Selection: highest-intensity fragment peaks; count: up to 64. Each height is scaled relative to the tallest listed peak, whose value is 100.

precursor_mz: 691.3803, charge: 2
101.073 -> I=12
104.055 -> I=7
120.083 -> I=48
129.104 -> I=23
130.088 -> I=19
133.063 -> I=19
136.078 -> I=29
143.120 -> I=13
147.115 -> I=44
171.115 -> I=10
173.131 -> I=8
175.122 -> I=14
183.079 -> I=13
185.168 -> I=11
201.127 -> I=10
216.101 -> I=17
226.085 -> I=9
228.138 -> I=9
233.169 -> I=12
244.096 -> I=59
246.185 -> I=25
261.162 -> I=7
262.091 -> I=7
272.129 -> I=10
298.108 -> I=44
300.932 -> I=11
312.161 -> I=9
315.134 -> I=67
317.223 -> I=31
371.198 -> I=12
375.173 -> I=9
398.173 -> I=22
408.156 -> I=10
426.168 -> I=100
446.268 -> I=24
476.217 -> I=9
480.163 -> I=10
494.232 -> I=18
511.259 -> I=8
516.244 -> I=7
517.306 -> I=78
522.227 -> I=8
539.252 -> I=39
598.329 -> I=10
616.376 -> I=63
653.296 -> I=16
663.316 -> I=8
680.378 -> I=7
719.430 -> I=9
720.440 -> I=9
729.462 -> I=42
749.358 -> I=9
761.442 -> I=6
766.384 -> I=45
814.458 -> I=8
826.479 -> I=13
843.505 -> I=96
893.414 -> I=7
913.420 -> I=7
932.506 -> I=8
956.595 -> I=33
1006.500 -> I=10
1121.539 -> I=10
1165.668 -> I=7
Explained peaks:
y1 +K	147.115
y2 +V	246.185
y3 +A	317.223
y4 +E	446.268
y5 +A	517.306
y6 +V	616.376
y7 +L	729.462
y8 +N	843.505
y9 +L	956.595
b2 +(pyro)-QA	183.079
b3 +D	298.108
b4 +Q	426.168
b5 +L	539.252
b6 +N	653.296
b7 +L	766.384
y1-H2O	129.104
y1-NH3	130.088
y8-NH3	826.479
b4-H2O	408.156
b5-NH3	522.227
b7-NH3	749.358
a4	398.173
a5	511.259
internal VA-CO	143.120
internal VA	171.115
internal DQ-CO	216.101
internal LN	228.138
internal DQ	244.096
internal AEA	272.129
internal ADQ	315.134
internal VAEA	371.198
imm(Q)	101.073
Top candidate: (pyro)-QADQLNLVAEAVK, very strong, 99%
Modifications: cyclisation to pyroglutamate on the N-terminus; Molecular formula: C60H100N16O21; Monoisotopic mass: 1380.7249 Da; Bond coverage: 11 of 12; Residues the ladder does not order: Q1-A2

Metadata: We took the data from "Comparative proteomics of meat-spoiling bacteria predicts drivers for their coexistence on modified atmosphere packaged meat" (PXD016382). Protease used: trypsin. Peptides were fragmented with HCD and the spectra were recorded on Q Exactive HF-X.